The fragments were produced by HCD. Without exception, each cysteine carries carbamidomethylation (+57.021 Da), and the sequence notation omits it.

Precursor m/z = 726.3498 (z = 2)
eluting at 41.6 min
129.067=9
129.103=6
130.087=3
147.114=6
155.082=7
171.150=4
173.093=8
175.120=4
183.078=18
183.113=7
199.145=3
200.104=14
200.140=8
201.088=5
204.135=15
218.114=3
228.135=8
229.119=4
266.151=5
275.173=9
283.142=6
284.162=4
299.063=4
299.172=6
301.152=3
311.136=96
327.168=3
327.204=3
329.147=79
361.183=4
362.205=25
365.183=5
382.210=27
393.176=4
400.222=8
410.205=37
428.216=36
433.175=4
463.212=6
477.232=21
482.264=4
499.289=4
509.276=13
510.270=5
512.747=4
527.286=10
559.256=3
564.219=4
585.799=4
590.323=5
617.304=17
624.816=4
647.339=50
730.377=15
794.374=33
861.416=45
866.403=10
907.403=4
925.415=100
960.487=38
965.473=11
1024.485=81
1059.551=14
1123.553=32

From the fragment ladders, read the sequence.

Given a precursor m/z of 726.3498 and a charge of 2+, the neutral mass equals 1450.685 Da.

For the y series, read from the C-terminus and start from water plus a proton (19.018):
y1 147.114: +128.096 = K
y2 204.135: +57.021 = G
y3 275.173: +71.038 = A
y4 362.205: +87.032 = S
y5 477.232: +115.027 = D
y6 590.323: +113.091 = L/I
y7 647.339: +57.016 = G
y8 794.374: +147.035 = M(+15.99)
y9 925.415: +131.041 = M
y10 1024.485: +99.070 = V
y11 1123.553: +99.068 = V
MH+ - last y ion: 328.14 = residues not identified by this step

The b series is read from the N-terminus and starts from a proton (1.007):
b2 201.088: +200.081 = perhaps A + E (order unknown)
b3 329.147: +128.059 = Q
b4 428.216: +99.069 = V
b5 527.286: +99.070 = V

Putting the steps together: [200.081]QVVMM[Oxidation]GLDSAGK. This is not a full sequence. L stands for leucine or isoleucine, which have the same mass.

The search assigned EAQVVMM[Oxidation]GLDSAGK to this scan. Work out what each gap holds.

EA accounts for the 200.081 gap (calc. 200.080).
Whole peptide: calculated 1450.680 Da, measured 1450.685.

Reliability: very strong
Fragment ions:
925.415 y9
311.136 b3-H2O
1024.485 y10
329.147 b3
647.339 y7
861.416 y9-CH4SO
960.487 y10-CH4SO
410.205 b4-H2O
428.216 b4
794.374 y8
1123.553 y11
362.205 y4
477.232 y5
183.078 b2-H2O
617.304 y12-H2O^2+
730.377 y8-CH4SO
204.135 y2
1059.551 y11-CH4SO
200.104 internal AQ
509.276 b5-H2O
527.286 b5
129.067 internal AG
275.173 y3
400.222 a4
228.135 internal QV
200.140 internal QV-CO
173.093 a2
463.212 y9^2+
299.172 internal AQV
147.114 y1
129.103 y1-H2O
201.088 b2
590.323 y6
229.119 internal LD
433.175 internal M[Oxidation]GLD
512.747 y10^2+
907.403 y9-H2O
171.150 internal VV-CO
499.289 a5
130.087 y1-NH3
327.204 internal QVV
199.145 internal VV
301.152 a3